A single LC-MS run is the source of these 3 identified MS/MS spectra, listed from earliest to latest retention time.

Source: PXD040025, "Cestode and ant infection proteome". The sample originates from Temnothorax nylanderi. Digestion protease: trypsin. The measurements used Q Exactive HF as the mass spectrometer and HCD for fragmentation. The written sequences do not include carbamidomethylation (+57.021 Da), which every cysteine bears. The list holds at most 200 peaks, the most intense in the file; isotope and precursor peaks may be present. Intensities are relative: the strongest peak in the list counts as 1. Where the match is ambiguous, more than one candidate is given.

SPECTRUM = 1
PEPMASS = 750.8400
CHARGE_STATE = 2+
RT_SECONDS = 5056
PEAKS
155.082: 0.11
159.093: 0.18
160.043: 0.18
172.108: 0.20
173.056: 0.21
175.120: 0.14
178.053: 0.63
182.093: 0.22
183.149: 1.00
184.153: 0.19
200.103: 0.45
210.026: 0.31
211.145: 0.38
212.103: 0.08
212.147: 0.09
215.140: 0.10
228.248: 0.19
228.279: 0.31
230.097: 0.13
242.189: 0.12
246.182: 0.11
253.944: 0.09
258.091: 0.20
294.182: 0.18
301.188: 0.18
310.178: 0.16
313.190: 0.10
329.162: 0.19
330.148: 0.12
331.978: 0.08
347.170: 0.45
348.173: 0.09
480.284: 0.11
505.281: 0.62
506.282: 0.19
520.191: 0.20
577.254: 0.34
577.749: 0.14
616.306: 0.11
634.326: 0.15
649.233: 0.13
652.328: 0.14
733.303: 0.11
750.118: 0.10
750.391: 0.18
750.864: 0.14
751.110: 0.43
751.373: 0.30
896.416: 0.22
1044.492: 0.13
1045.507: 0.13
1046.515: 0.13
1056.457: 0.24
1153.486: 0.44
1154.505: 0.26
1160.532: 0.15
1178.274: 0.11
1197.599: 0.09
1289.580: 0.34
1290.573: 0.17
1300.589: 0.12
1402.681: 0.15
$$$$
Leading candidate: QAFPCFDEPNFK via the M+1 peak
Conf.: very high
Cleavages seen: 7 of 11; Protein match: Aminopeptidase (LOC112454034, A0A6J1PPG1)
Fragment ions: [(172.108, "a(2)"), (182.093, "b(2)-H2O"), (200.103, "b(2)"), (294.182, "y(2)"), (329.162, "b(3)-H2O"), (330.148, "b(3)-NH3"), (347.170, "b(3)"), (348.173, "b(3)+i"), (505.281, "y(4)"), (506.282, "y(4)+i"), (520.191, "PCFD internal"), (577.254, "y(9)^2"), (616.306, "y(5)-H2O"), (634.326, "y(5)"), (649.233, "PCFDE internal"), (733.303, "b(6)-H2O"), (896.416, "y(7)"), (1056.457, "y(8)"), (1153.486, "y(9)"), (1300.589, "y(10)")]

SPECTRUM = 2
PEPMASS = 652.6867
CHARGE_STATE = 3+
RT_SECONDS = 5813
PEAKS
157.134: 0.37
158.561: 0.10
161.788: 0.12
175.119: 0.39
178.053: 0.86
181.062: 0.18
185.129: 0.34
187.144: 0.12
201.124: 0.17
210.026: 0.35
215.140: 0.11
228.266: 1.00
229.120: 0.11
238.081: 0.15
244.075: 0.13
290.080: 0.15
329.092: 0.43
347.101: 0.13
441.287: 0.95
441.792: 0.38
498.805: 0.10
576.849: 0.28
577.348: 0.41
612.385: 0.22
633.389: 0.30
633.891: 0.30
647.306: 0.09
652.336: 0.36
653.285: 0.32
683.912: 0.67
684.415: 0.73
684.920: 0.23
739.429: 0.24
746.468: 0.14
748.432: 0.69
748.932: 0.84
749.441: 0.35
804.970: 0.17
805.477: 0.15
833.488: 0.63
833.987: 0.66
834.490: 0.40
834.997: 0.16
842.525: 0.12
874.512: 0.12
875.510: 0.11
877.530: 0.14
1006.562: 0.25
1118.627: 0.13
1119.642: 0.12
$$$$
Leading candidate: ECGLETLGVDLRPLVQR via the M+1 peak
Conf.: very high
Cleavages seen: 10 of 16; Protein match: LRRCT domain-containing protein (DBV15_00678, A0A4S2KML6)
Fragment ions: [(175.119, "y(1)"), (187.144, "TL-CO internal"), (201.124, "DL-CO internal"), (215.140, "TL internal"), (229.120, "DL internal"), (290.080, "b(2)"), (329.092, "b(3)-H2O"), (347.101, "b(3)"), (441.287, "y(7)^2"), (441.792, "y(7)^2+i"), (498.805, "y(8)^2"), (576.849, "y(10)^2"), (577.348, "y(10)^2+i"), (612.385, "y(5)"), (633.389, "y(11)^2"), (633.891, "y(11)^2+i"), (683.912, "y(12)^2"), (684.415, "y(12)^2+i"), (684.920, "y(12)^2+2i"), (739.429, "y(13)-H2O^2"), (748.432, "y(13)^2"), (748.932, "y(13)^2+i"), (804.970, "y(14)^2"), (805.477, "y(14)^2+i"), (833.488, "y(15)^2"), (833.987, "y(15)^2+i"), (834.490, "y(15)^2+2i"), (834.997, "y(15)^2+3i")]

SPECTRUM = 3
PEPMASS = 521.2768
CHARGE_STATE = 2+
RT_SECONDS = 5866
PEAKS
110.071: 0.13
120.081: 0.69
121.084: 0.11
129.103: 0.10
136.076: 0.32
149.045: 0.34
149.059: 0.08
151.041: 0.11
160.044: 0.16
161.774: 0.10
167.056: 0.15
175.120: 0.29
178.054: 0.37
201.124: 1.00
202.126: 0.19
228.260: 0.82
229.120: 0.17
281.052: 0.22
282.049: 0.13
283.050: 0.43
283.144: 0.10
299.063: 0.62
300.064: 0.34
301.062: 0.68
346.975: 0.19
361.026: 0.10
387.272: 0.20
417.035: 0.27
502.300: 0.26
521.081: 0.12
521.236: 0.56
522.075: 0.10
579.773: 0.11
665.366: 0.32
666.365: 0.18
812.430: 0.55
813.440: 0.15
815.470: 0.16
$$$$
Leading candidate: DIFYDLVR via the M+1 peak
Conf.: very high
Cleavages seen: 5 of 7; Protein match: small monomeric GTPase (LOC112457520, A0A6J1Q435)
Fragment ions: [(120.081, "immonium F"), (121.084, "immonium F+i"), (136.076, "immonium Y"), (175.120, "y(1)"), (201.124, "a(2)"), (202.126, "a(2)+i"), (229.120, "b(2)"), (387.272, "y(3)"), (502.300, "y(4)"), (665.366, "y(5)"), (666.365, "y(5)+i"), (812.430, "y(6)"), (813.440, "y(6)+i")]